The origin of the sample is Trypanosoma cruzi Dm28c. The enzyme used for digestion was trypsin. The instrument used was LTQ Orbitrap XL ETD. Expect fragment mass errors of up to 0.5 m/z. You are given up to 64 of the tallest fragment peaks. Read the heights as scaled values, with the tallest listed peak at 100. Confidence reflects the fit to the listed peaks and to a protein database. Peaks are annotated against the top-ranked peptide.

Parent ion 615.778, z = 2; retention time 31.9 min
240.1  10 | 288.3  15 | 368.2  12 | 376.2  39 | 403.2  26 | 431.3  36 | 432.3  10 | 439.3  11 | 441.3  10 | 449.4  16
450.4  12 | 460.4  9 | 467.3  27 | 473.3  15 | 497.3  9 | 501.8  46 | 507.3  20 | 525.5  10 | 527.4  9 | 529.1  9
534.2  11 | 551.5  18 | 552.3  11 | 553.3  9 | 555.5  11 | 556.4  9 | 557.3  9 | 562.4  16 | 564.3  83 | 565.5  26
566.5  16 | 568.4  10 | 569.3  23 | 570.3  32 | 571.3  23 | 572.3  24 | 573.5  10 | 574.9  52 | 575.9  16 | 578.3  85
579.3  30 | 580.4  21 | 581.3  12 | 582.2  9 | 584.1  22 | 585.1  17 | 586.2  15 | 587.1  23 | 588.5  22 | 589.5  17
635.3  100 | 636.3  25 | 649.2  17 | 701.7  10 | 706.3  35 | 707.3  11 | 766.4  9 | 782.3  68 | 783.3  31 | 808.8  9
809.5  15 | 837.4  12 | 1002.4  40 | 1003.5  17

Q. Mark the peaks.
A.
- y3, 376.2
- b4-H2O, 431.3
- b4-H2O M+1, 432.3
- y8++, 473.3
- y9++, 501.8
- y4, 507.3
- y10++, 551.5
- y5, 564.3
- y5 M+1, 565.5
- b5-H2O, 578.3
- b5-H2O M+1, 579.3
- y6, 635.3
- y6 M+1, 636.3
- b6-H2O, 649.2
- b7-H2O, 706.3
- b7-H2O M+1, 707.3
- y7, 782.3
- y7 M+1, 783.3
- b8-H2O, 837.4
- y9, 1002.4
- y9 M+1, 1003.5

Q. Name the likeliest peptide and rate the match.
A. EVGYM(+15.99)AGMTQK - 99%

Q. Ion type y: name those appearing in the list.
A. y3, y4, y5, y6, y7, y8, y9 and y10.

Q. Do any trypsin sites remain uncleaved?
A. No.